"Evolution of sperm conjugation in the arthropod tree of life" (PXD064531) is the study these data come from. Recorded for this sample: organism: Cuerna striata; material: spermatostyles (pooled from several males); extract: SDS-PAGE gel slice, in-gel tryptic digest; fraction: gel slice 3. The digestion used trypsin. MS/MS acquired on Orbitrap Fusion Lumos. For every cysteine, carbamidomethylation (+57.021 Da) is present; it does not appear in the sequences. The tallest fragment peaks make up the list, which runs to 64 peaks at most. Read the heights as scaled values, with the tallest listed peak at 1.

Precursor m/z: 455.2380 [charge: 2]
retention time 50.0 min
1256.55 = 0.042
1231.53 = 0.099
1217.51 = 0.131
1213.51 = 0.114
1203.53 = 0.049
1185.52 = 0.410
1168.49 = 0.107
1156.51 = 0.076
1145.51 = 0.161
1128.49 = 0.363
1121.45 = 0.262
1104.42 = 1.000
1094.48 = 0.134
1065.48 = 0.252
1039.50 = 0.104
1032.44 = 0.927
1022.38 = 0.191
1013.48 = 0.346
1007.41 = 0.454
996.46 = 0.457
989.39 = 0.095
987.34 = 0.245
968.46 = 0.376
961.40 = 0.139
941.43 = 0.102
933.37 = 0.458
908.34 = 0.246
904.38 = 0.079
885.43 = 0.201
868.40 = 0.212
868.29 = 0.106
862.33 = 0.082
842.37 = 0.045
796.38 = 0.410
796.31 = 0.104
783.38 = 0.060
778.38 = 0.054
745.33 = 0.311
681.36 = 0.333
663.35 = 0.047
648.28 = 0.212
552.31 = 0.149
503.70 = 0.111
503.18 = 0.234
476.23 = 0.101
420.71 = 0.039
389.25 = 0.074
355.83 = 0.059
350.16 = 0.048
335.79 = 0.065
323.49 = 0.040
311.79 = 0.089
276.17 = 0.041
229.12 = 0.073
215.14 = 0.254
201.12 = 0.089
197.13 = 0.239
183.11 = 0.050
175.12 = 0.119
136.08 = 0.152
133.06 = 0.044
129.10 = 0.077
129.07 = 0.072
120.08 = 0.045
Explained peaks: y1 = 175.12 | y2 = 276.17 | y3 = 389.25 | y4 = 552.31 | y5 = 681.36 | y6 = 796.38 | b2 = 229.12 | y5-H2O = 663.35 | y6-H2O = 778.38 | a2 = 201.12 | Y immonium = 136.08
Peptide: LDEYLTR - 90%
Chemical formula: C40H64N10O14; Matched intensity: 13%; Residues the ladder does not order: none